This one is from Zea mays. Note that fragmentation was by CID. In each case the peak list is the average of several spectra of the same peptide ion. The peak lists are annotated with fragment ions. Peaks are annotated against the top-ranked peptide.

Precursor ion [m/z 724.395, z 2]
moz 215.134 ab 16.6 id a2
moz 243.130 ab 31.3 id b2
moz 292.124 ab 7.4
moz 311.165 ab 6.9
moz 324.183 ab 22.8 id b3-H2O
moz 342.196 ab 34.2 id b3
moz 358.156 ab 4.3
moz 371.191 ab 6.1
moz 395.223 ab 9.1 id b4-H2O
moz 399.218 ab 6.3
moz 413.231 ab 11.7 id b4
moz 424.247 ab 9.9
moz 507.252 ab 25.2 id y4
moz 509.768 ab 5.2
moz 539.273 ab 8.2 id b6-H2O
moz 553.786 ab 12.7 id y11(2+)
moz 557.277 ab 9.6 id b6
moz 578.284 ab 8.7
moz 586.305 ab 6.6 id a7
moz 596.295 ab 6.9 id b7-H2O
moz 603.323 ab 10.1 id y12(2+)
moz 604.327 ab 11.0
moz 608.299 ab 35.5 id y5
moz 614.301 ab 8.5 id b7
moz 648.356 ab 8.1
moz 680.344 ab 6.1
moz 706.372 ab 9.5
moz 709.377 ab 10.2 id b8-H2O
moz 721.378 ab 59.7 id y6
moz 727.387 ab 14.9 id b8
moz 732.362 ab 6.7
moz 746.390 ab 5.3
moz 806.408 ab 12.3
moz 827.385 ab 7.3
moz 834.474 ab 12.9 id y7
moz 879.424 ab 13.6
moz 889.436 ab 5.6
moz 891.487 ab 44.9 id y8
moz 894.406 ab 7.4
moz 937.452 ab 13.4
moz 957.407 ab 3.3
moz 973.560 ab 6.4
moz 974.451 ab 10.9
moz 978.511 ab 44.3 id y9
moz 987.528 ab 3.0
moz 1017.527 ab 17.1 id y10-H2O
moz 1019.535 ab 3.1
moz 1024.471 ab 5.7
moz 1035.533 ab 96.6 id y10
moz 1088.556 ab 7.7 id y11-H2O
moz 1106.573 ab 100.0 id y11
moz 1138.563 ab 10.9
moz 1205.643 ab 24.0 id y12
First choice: ELVAGSGILTC(cam)LSK 99%
Calculated mass: 1446.7752 Da
Bond coverage: 9 of 13
Order not shown by the fragments: E1-L2, C11-K14